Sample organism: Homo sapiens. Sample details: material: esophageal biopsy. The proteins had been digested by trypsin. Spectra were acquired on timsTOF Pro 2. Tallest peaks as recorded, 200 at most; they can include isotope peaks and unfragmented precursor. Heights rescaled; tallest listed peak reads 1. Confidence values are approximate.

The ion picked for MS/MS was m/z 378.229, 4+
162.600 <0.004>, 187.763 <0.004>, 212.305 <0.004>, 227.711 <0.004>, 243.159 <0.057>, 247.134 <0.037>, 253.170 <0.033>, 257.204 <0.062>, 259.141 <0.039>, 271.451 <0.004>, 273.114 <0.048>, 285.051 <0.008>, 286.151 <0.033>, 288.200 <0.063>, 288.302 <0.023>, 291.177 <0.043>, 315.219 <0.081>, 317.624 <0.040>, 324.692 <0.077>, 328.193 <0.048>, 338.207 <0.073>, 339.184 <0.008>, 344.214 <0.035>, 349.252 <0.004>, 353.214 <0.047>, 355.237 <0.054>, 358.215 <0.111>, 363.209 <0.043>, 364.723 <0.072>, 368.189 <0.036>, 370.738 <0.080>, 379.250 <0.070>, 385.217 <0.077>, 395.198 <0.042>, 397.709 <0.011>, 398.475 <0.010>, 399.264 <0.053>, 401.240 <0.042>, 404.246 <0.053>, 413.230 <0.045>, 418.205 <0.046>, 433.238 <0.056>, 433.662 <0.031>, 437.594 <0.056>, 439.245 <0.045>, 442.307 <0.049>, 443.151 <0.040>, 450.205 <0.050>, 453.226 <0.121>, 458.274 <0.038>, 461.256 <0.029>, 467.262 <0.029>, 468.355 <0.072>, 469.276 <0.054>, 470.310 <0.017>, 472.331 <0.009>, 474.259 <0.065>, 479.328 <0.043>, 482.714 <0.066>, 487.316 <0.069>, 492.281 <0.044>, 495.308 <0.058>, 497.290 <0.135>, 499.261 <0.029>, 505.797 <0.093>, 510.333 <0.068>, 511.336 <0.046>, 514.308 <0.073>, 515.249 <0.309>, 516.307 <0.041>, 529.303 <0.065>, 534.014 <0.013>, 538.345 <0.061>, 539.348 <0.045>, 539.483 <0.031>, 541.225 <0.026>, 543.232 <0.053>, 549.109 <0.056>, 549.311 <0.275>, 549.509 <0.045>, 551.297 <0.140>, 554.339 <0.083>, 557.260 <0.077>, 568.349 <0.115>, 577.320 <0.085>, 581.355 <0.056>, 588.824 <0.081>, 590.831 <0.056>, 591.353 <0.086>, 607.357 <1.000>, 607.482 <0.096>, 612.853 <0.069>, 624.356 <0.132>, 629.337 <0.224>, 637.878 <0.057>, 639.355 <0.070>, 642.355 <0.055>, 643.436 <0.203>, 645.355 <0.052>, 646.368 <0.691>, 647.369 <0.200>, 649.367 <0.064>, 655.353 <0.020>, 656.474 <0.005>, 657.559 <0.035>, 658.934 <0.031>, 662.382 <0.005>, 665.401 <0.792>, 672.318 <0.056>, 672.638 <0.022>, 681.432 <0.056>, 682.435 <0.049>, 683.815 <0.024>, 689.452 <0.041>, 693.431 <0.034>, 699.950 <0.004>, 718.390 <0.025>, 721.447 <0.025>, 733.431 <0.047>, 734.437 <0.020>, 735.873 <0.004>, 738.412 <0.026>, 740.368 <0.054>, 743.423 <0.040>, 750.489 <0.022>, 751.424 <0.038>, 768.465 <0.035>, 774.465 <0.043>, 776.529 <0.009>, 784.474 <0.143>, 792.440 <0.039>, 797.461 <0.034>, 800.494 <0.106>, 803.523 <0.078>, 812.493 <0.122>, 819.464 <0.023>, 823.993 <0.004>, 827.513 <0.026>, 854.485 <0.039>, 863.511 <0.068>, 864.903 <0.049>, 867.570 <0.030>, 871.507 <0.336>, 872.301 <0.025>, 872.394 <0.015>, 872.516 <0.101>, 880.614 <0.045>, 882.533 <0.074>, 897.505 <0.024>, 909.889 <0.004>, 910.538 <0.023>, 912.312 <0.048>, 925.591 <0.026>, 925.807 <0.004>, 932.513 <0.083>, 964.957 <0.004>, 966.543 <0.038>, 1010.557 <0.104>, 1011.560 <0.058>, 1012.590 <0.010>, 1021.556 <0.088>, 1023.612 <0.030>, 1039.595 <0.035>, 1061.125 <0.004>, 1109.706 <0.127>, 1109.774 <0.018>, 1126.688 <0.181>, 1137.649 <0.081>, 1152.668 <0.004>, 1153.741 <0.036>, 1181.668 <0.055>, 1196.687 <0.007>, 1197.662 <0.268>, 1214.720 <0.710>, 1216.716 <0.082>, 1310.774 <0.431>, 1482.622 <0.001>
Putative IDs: {"AKPSVRPKPFLNR": 0.99}
Formula: C69H116N22O16; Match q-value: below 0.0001; Protein match: SH3 and PX domain-containing protein 2A (SH3PXD2A, Q5TCZ1); Residues: 752-764; Taxon: Homo sapiens
Explained peaks: 549.311 = y4, 646.368 = y5 +P, 774.465 = y6 +K, 871.507 = y7 +P, 291.177 = y7^3+, 514.308 = y8^2+ +R, 1126.688 = y9 +V, 607.357 = y10^2+ +S, 1310.774 = y11 +P, 437.594 = y11^3+, 385.217 = y3-17, 629.337 = y5-17, 854.485 = y7-17, 505.797 = y8-17^2+, 1196.687 = y10-17, 358.215 = internal PFL, 647.369 = y5 isotope, 872.516 = y7 isotope